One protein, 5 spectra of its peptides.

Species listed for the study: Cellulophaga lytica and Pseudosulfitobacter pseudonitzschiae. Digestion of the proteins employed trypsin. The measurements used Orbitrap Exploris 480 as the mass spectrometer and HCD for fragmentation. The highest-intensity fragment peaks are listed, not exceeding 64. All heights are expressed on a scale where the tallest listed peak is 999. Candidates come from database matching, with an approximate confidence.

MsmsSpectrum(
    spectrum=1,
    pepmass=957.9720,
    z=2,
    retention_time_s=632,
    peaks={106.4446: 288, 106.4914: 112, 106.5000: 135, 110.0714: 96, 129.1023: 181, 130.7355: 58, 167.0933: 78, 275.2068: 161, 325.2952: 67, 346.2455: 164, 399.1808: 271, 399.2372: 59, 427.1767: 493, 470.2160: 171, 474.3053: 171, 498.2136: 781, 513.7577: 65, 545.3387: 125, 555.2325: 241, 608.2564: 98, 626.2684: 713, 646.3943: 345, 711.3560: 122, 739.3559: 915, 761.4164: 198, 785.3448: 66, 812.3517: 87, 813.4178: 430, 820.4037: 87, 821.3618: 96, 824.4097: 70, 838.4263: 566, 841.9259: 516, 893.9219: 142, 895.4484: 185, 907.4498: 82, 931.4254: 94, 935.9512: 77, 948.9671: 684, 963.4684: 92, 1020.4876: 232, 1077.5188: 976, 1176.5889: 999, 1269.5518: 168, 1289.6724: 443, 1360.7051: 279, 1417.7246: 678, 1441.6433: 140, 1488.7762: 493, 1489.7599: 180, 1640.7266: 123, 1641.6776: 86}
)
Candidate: TMGHAGAIVGGSDDTAQAKK
Confidence: 99%
Also possible: -
Peak labels: y12 at 1176.59; y11 at 1077.52; b8 at 739.36; b5 at 498.21; b7 at 626.27; prec-H2O 2+ at 948.97; y15 at 1417.72; b9 at 838.43; y18 2+ at 841.93; b4 at 427.18; y16 at 1488.78; y13 at 1289.67; y17 2+ at 813.42; y6 at 646.39; y14 at 1360.71; a4 at 399.18; b6 at 555.23; y10 at 1020.49; y7 at 761.42; b10 at 895.45; y1-H2O at 129.10; a5 at 470.22; y4 at 474.31; b14 at 1269.55; y3 at 346.25; y2 at 275.21; b16 at 1441.64; y5 at 545.34; b18 at 1640.73; b7-H2O at 608.26; immonium H at 110.07; y9 at 963.47; b18-NH3 2+ at 812.35; b9-H2O at 820.40; y19 2+ at 907.45; b17 2+ at 785.34; AQAK internal at 399.24

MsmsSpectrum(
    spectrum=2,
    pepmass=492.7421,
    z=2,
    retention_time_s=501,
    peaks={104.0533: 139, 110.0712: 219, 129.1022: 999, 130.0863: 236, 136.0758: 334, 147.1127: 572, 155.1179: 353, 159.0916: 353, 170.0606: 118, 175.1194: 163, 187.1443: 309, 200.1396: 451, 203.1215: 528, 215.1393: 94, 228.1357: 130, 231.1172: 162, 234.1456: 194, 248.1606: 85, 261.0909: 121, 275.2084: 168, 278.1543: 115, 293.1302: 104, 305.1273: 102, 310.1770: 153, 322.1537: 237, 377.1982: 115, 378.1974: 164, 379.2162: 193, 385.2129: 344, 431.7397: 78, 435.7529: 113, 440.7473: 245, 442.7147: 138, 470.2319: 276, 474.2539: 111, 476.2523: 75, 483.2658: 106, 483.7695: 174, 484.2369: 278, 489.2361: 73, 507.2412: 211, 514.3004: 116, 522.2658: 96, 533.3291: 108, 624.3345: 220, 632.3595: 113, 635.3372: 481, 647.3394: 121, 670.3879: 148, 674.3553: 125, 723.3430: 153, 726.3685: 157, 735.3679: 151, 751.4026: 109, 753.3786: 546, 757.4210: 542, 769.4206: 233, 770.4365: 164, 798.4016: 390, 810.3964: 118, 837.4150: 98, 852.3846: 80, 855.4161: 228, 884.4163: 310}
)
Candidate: WYKESGSK
Confidence: 99%
Also possible: -
Peak labels: y1-H2O at 129.10; y1 at 147.11; y6 at 635.34; y7 at 798.40; immonium W at 159.09; immonium Y at 136.08; a2 at 322.15; y1-NH3 at 130.09; y5 at 507.24; y2 at 234.15; y4 at 378.20; y5-H2O at 489.24

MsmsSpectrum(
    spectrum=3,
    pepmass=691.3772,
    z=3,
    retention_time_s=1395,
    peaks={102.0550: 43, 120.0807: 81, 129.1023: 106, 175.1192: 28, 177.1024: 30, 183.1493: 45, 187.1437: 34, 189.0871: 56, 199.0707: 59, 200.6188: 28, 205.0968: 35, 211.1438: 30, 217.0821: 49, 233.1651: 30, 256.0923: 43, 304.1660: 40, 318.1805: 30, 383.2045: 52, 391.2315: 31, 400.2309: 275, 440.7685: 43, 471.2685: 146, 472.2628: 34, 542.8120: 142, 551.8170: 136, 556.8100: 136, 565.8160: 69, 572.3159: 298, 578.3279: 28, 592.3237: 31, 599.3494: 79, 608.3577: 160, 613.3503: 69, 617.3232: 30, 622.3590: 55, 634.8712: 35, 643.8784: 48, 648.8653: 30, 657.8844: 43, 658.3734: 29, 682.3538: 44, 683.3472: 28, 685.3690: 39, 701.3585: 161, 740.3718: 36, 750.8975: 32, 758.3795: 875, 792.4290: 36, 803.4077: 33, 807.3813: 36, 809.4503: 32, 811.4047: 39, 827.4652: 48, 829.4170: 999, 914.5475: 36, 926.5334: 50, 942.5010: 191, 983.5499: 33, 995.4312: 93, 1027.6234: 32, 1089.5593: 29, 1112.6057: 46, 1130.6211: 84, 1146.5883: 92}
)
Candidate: ESGSKKPIVGFIAGETAPAGR
Confidence: 99%
Also possible: -
Peak labels: y9 at 829.42; y8 at 758.38; y6 at 572.32; y4 at 400.23; y10 at 942.50; y7 at 701.36; y5 at 471.27; b11-H2O 2+ at 556.81; y12 at 1146.59; b11 at 1130.62; immonium F at 120.08; b12-H2O 2+ at 613.35; b11 2+ at 565.82; b2-H2O at 199.07; a2 at 189.09; b12 2+ at 622.36; y4-NH3 at 383.20; b9 at 926.53; b2 at 217.08; b8 at 827.47; b11-H2O at 1112.61; PI-CO internal at 183.15; b3-H2O at 256.09; a1 at 102.06; VGF internal at 304.17; prec-H2O 3+ at 685.37; y9-H2O at 811.40; b16-H2O 2+ at 792.43; y8-H2O at 740.37; GF internal at 205.10; b10 at 983.55; b8-H2O at 809.45; GFI internal at 318.18; GF-CO internal at 177.10; b6 at 617.32; PI internal at 211.14; b13-H2O 2+ at 648.87; y1 at 175.12; y7-H2O at 683.35; y4 2+ at 200.62

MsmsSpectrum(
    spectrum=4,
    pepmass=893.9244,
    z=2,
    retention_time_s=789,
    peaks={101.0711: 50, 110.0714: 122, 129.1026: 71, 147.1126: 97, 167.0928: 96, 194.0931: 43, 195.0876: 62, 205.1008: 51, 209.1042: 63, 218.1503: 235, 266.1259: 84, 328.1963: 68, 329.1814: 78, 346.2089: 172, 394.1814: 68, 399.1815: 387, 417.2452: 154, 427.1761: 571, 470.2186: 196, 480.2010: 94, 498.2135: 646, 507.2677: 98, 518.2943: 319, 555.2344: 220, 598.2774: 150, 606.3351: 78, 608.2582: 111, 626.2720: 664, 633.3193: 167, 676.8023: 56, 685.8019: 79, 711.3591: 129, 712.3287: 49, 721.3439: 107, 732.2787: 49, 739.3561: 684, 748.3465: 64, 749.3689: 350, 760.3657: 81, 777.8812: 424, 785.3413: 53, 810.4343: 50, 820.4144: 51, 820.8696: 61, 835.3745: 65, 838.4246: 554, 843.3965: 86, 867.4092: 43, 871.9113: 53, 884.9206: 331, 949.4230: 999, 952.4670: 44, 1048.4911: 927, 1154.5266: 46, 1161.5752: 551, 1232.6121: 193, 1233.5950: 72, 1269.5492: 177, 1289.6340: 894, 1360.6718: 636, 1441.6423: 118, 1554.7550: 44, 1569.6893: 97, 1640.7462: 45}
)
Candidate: TMGHAGAIVGGSDDTAQAK
Confidence: 99%
Also possible: -
Peak labels: y10 at 949.42; y11 at 1048.49; y14 at 1289.63; b8 at 739.36; b7 at 626.27; b5 at 498.21; y15 at 1360.67; b4 at 427.18; b9 at 838.42; y12 at 1161.58; y17 2+ at 777.88; a4 at 399.18; y16 2+ at 749.37; prec-H2O 2+ at 884.92; y5 at 518.29; y2 at 218.15; b6 at 555.23; a5 at 470.22; y13 at 1232.61; b14 at 1269.55; y3 at 346.21; y6 at 633.32; y4 at 417.25; a7 at 598.28; a8 at 711.36; immonium H at 110.07; b16 at 1441.64; b7-H2O at 608.26; b8-H2O at 721.34; y1 at 147.11; b17 at 1569.69; GH-CO internal at 167.09; b5-H2O at 480.20; y18 2+ at 843.40; GHA internal at 266.13; b15 2+ at 685.80; y3-NH3 at 329.18; y1-H2O at 129.10; y3-H2O at 328.20; y8 at 835.37; y7 at 748.35; HA internal at 209.10; GH internal at 195.09; b18 2+ at 820.87; b15-H2O 2+ at 676.80; a2 at 205.10; b9-H2O at 820.41; immonium Q at 101.07; a9 at 810.43; b13 at 1154.53; b18 at 1640.75; y17 at 1554.76; b11 at 952.47

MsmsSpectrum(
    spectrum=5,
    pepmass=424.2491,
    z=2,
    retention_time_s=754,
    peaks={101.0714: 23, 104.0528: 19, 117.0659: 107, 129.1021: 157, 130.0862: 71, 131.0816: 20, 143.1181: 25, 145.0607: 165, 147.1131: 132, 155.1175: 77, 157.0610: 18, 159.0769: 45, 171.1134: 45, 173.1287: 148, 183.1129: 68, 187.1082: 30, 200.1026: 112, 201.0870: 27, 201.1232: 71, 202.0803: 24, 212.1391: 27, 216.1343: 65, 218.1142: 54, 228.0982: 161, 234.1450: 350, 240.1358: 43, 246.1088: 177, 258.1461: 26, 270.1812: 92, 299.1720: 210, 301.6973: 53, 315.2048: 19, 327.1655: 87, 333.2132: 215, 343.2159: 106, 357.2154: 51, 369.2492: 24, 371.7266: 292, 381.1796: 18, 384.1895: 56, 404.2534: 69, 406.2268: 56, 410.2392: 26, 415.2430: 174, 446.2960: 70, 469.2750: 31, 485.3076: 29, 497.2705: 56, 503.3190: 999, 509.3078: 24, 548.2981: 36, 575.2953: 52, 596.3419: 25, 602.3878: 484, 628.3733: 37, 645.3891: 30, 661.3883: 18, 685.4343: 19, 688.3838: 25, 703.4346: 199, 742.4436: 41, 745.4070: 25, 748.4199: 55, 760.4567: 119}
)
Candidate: SGTVGIVSK
Confidence: 99%
Also possible: -
Peak labels: y5 at 503.32; y6 at 602.39; y2 at 234.15; y8-H2O 2+ at 371.73; y3 at 333.21; y7 at 703.43; b3 at 246.11; prec-H2O 2+ at 415.24; b2 at 145.06; b3-H2O at 228.10; y1-H2O at 129.10; TV-CO internal at 173.13; y1 at 147.11; y8 at 760.46; a2 at 117.07; y7-H2O 2+ at 343.22; VGI internal at 270.18; b4-H2O at 327.17; y1-NH3 at 130.09; TV internal at 201.12; y4 at 446.30; TV-H2O internal at 183.11; y2-H2O at 216.13; b6-H2O at 497.27; b5-H2O at 384.19; a3 at 218.11; y6 2+ at 301.70; GIVS internal at 357.22; GI internal at 171.11; GT internal at 159.08; GTV-H2O internal at 240.14; y8-H2O at 742.44; VS internal at 187.11; y5-H2O at 485.31; GTV internal at 258.15; GI-CO internal at 143.12; b7-H2O at 596.34; VGIV internal at 369.25; GT-CO internal at 131.08; y3-H2O at 315.20

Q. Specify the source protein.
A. Succinate--CoA ligase [ADP-forming] subunit alpha (sucD, F0RCP9, Cellulophaga lytica).

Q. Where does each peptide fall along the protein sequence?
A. SGTVGIVSK (145-153), WYKESGSK (221-228), ESGSKKPIVGFIAGETAPAGR (224-244), TMGHAGAIVGGSDDTAQAK (245-263), TMGHAGAIVGGSDDTAQAKK (245-264).

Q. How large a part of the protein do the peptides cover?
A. covered=53; length=290 residues; coverage=18%